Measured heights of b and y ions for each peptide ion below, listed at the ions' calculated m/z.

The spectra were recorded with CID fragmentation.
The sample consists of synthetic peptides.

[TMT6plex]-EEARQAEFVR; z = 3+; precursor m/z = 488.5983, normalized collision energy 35
175.119 280 y1
211.132 110 y3(2+)
274.187 60 y2
311.171 10 y5(2+)
358.200 460 b4(2+)
359.213 709 b1
375.201 10 y6(2+)
421.256 450 y3
422.230 210 b5(2+)
453.251 100 y7(2+)
457.748 130 b6(2+)
522.270 500 b7(2+)
550.298 260 y4
553.291 150 y9(2+)
559.292 170 b3
595.804 749 b8(2+)
621.336 330 y5
645.338 999 b9(2+)
715.394 30 b4
749.394 310 y6
1043.532 10 b7
1190.600 20 b8

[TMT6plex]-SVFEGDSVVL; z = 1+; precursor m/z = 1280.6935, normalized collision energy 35
416.271 40 b2
563.339 60 b3
692.382 200 b4
749.403 40 b5
864.430 759 b6
865.430 30 y8
951.462 340 b7
1050.531 729 b8
1149.599 999 b9

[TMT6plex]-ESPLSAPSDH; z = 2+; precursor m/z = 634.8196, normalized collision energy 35
358.136 20 y3
359.213 70 b1
363.674 30 y7(2+)
446.245 100 b2
455.188 450 y4
526.226 130 y5
543.298 20 b3
613.258 210 y6
656.382 170 b4
726.342 40 y7
743.414 310 b5
814.451 999 b6
823.394 50 y8
910.427 60 y9
911.504 30 b7
1113.562 20 b9

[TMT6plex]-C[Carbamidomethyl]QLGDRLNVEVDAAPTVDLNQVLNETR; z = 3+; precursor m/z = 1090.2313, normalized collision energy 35
366.206 10 y6(2+)
390.201 10 b1
480.250 30 b6(2+)
518.259 30 b2
519.252 80 y4
536.792 20 b7(2+)
543.799 20 y9(2+)
593.814 80 b8(2+)
601.312 20 y10(2+)
631.344 40 b3
632.336 50 y5
643.348 70 b9(2+)
688.365 40 b4
701.370 30 y12(2+)
707.869 180 b10(2+)
731.405 120 y6
749.897 160 y13(2+)
757.403 190 b11(2+)
785.415 30 y14(2+)
803.392 230 b5
814.917 999 b12(2+)
850.435 490 b13(2+)
859.463 80 y7
878.447 50 y16(2+)
885.954 739 b14(2+)
927.981 30 y17(2+)
934.480 50 b15(2+)
959.493 40 b6
973.506 90 y8
985.004 80 b16(2+)
992.503 90 y18(2+)
1034.538 130 b17(2+)
1042.037 80 y19(2+)
1072.577 330 b7
1092.052 20 b18(2+)
1099.058 10 y20(2+)
1148.594 80 b19(2+)
1155.600 80 y21(2+)
1186.620 30 b8
1201.617 180 y10
1205.615 90 b20(2+)
1233.651 230 y22(2+)
1269.645 90 b21(2+)
1285.688 50 b9
1291.164 10 y23(2+)
1300.686 110 y11
1319.675 140 y24(2+)
1376.217 40 y25(2+)
1401.733 50 y12
1414.731 60 b10
1432.742 10 b24(2+)
1440.246 50 y26(2+)
1497.264 120 b25(2+)
1498.786 569 y13
1513.799 40 b11
1547.787 110 b26(2+)
1569.823 40 y14
1628.826 60 b12
1640.860 260 y15
1699.864 20 b13
1755.887 30 y16
1770.901 120 b14
1854.956 20 y17

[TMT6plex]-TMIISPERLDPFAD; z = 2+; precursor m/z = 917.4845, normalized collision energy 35
331.218 20 b1
449.203 20 y4
462.258 40 b2
573.775 10 y10(2+)
575.342 80 b3
579.331 30 b8(2+)
635.873 10 b9(2+)
686.859 10 y12(2+)
688.427 80 b4
693.387 999 b10(2+)
741.913 20 b11(2+)
752.379 20 y13(2+)
775.459 70 b5
815.447 50 b12(2+)
833.415 30 y7
850.966 200 b13(2+)
872.511 60 b6
962.458 10 y8
1001.554 30 b7
1059.510 30 y9
1146.543 50 y10
1157.655 10 b8
1259.627 50 y11
1372.711 10 y12
1385.766 40 b10
1503.751 10 y13

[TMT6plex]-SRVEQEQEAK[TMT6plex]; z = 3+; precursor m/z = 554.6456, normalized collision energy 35
188.642 36 y1(2+)
237.155 89 b2(2+)
286.690 54 b3(2+)
288.681 18 y3(2+)
317.202 36 b1
351.211 553 b4(2+)
352.711 36 y4(2+)
376.276 678 y1
415.240 161 b5(2+)
417.232 18 y5(2+)
447.313 981 y2
473.303 107 b2
479.761 999 b6(2+)
481.261 36 y6(2+)
543.791 357 b7(2+)
545.783 678 y7(2+)
572.372 18 b3
576.355 518 y3
595.317 18 y8(2+)
608.312 785 b8(2+)
643.831 250 b9(2+)
673.367 36 y9(2+)
701.414 89 b4
704.414 535 y4
829.473 54 b5
833.457 143 y5
958.516 89 b6
961.515 143 y6
1086.574 36 b7
1189.626 18 y8
1215.617 71 b8
1286.654 36 b9

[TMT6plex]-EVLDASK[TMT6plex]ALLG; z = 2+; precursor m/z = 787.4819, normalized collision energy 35
359.213 100 b1
458.281 100 b2
571.365 70 b3
601.363 210 b7(2+)
636.882 370 b8(2+)
686.392 450 b4
693.424 999 b9(2+)
730.502 30 y5
749.966 899 b10(2+)
757.429 60 b5
817.534 60 y6
844.461 30 b6
888.572 350 y7
1003.599 100 y8
1116.683 100 y9
1215.751 70 y10

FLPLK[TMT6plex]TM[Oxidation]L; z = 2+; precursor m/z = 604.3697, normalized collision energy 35
261.160 20 b2
380.185 40 y3
465.305 30 b6(2+)
471.297 10 b4
474.293 999 y6(2+)
530.836 20 y7(2+)
538.822 220 b7(2+)
737.443 30 y4
828.555 50 b5
850.527 10 y5
929.602 20 b6
947.580 90 y6

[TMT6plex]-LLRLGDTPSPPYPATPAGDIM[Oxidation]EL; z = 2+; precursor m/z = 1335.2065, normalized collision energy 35
456.338 27 b2
612.439 54 b3
725.523 27 b4
782.545 27 b5
818.967 27 b13(2+)
861.402 351 y8
897.572 972 b6
905.009 54 b15(2+)
953.535 54 b16(2+)
962.450 216 y9
989.054 81 b17(2+)
998.620 243 b7
1017.565 135 b18(2+)
1033.487 162 y10
1075.078 999 b19(2+)
1095.672 54 b8
1130.540 486 y11
1131.620 324 b20(2+)
1164.083 135 y22(2+)
1182.704 702 b9
1205.138 216 b21(2+)
1269.659 486 b22(2+)
1279.757 162 b10
1293.603 432 y12
1376.810 27 b11
1390.656 81 y13
1487.709 621 y14
1539.873 972 b12
1574.741 54 y15
1636.926 27 b13
1671.793 216 y16
1707.963 216 b14
1772.841 432 y17
1809.011 594 b15
1944.890 54 y19
1977.101 54 b17